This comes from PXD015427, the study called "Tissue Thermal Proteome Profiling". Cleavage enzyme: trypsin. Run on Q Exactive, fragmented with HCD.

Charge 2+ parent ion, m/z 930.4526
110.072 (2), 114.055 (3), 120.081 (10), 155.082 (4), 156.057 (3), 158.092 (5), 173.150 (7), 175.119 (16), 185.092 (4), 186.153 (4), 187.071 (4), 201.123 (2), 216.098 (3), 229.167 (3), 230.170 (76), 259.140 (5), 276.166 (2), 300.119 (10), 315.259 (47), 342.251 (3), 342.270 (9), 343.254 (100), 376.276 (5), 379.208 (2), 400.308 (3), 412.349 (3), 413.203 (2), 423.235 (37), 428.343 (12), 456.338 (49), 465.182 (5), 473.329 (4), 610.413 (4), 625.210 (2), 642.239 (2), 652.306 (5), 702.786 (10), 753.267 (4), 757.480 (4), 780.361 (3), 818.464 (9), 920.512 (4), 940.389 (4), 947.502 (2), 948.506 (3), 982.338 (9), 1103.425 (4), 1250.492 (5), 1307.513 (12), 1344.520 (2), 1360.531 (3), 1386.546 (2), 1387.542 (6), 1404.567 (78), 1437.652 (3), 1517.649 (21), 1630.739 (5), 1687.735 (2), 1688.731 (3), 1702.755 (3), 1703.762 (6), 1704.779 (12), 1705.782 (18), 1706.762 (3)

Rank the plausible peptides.
(+229.16)-IIPGFM(+31.99)C(+57.02)QGGDFTR, probability 90%

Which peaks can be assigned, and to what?
- 120.081: imm(F)
- 155.082: int(PG)
- 158.092: y_1-NH3
- 175.119: y_1
- 230.170: intact tag
- 259.140: y_2-NH3
- 276.166: y_2
- 315.259: a_1
- 343.254: b_1
- 423.235: y_3
- 428.343: a_2
- 456.338: b_2
- 465.182: int(PGFM(+31.99))
- 610.413: b_4
- 625.210: int(PGFM(+31.99)C(+57.02))
- 652.306: y_6
- 702.786: y_12++
- 753.267: int(PGFM(+31.99)C(+57.02)Q)
- 757.480: b_5
- 780.361: y_7
- 920.512: b_6
- 940.389: y_8
- 1103.425: y_9
- 1250.492: y_10
- 1307.513: y_11
- 1386.546: y_12-H2O
- 1387.542: y_12-NH3
- 1404.567: y_12
- 1517.649: y_13